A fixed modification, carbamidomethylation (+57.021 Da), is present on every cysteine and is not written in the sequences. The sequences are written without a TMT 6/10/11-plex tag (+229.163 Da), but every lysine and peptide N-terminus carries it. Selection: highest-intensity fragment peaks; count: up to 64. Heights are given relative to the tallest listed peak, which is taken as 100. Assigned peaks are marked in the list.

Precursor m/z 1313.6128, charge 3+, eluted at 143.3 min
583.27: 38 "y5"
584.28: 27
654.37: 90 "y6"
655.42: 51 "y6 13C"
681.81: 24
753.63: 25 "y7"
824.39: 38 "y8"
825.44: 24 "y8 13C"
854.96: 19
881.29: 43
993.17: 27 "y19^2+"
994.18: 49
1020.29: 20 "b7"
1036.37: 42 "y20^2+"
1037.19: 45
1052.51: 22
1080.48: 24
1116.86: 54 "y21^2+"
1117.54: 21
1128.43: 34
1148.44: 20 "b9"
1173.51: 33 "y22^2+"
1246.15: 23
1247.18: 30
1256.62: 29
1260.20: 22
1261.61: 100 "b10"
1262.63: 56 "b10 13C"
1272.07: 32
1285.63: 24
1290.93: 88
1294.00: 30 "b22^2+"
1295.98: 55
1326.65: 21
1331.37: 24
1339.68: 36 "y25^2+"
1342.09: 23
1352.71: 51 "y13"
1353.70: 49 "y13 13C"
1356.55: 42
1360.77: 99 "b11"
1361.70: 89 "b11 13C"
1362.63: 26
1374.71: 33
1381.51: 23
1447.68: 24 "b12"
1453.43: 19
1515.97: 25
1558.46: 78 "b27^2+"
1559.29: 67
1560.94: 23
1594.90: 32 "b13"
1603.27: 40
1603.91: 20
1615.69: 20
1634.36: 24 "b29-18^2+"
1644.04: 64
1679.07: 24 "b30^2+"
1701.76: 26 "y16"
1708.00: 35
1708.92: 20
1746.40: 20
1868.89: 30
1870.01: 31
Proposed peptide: IGESEDCAGIVSFLCSPDASYVN(deam)GENIAVAGYSTR
Conf.: 40%
Next best: IGESEDCAGIVSFLCSPDASYVNGEN(deam)IAVAGYSTR (prob. 35%)
Precursor neutral mass: 3937.817 Da

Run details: organism=Homo sapiens. The enzyme used for digestion was trypsin. Instrument = Orbitrap Fusion; fragmentation = CID. Fragment masses are of low resolution, good to about 0.5 m/z.